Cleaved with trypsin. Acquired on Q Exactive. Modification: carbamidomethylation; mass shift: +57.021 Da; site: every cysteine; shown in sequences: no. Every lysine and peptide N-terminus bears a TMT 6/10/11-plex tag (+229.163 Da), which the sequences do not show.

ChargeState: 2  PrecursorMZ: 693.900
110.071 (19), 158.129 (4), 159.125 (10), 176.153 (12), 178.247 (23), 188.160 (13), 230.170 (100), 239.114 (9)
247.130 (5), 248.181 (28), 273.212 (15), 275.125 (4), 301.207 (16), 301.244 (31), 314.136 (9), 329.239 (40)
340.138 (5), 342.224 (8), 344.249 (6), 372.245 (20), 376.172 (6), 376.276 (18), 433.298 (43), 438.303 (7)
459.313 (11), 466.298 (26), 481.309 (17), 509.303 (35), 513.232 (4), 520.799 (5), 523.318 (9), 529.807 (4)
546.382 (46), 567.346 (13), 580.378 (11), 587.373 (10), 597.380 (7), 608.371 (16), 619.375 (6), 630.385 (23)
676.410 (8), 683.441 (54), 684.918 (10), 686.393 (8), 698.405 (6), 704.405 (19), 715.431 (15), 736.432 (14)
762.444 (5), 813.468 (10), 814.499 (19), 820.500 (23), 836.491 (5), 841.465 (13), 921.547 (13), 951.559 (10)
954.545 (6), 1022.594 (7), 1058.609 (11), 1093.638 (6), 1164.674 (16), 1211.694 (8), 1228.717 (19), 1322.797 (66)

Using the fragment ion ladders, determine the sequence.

Precursor m/z = 693.900, charge = 2+, neutral mass = 1385.785 Da.

b series, read from the N-terminus, starting from a proton (1.007):
b1 301.207: +300.200 = A with the terminal +229.16
b2 372.245: +71.038 = A
b3 509.303: +137.058 = H
b4 608.371: +99.068 = V
b5 736.432: +128.061 = Q
Remainder from the last b ion to MH+ minus water: 632.35 = a gap, left open

Combined: AAHVQ<gap 632.35>. These steps give only the mass of each gap.

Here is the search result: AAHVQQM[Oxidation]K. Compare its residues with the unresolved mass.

632.35: QM[Oxidation]K[TMT6plex], 632.352 by calculation
Total: 1385.785 Da calculated, 1385.785 Da from the precursor.

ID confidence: 99%
Matched peaks: 110.071 imm H | 230.170 tag ion | 273.212 a1 | 301.207 b1 | 344.249 a2 | 372.245 b2 | 376.276 y1 | 459.313 y2-CH4SO | 481.309 a3 | 509.303 b3 | 580.378 a4 | 587.373 y3-CH4SO | 608.371 b4 | 715.431 y4-CH4SO | 736.432 b5 | 814.499 y5-CH4SO | 951.559 y6-CH4SO | 1022.594 y7-CH4SO